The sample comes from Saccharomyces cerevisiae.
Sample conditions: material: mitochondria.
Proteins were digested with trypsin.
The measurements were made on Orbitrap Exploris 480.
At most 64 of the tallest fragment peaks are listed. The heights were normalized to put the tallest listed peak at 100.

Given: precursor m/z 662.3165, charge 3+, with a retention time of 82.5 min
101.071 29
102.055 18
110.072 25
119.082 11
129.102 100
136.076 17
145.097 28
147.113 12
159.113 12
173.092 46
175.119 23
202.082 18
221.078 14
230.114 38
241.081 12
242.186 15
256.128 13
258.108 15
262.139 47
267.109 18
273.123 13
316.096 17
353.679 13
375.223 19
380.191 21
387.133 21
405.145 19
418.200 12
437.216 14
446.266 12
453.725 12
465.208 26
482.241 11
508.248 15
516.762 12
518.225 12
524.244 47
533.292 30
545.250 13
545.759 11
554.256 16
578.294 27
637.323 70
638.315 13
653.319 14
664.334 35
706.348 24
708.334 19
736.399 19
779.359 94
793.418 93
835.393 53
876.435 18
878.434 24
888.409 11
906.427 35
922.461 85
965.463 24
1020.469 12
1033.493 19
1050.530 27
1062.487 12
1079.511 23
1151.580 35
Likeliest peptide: TPHEIQEANSVDMSALKD (very high)
PTMs: none; Bonds covered: 13 of 17; Residues the ladder does not order: T1-E4, K17-D18
Matched peaks:
- 101.071: immonium Q
- 102.055: immonium E
- 110.072: immonium H
- 262.139: y2
- 353.679: b6^2
- 375.223: y3
- 380.191: int HEI
- 405.145: int DMSA
- 418.200: b7^2
- 437.216: a4
- 446.266: y4
- 453.725: b8^2
- 465.208: b4
- 508.248: int HEIQ
- 533.292: y5
- 545.250: b10-H2O^2
- 554.256: b10^2
- 578.294: b5
- 664.334: y6
- 706.348: b6
- 779.359: y7
- 835.393: b7
- 878.434: y8
- 888.409: b8-H2O
- 906.427: b8
- 965.463: y9
- 1020.469: b9
- 1062.487: y10-NH3
- 1079.511: y10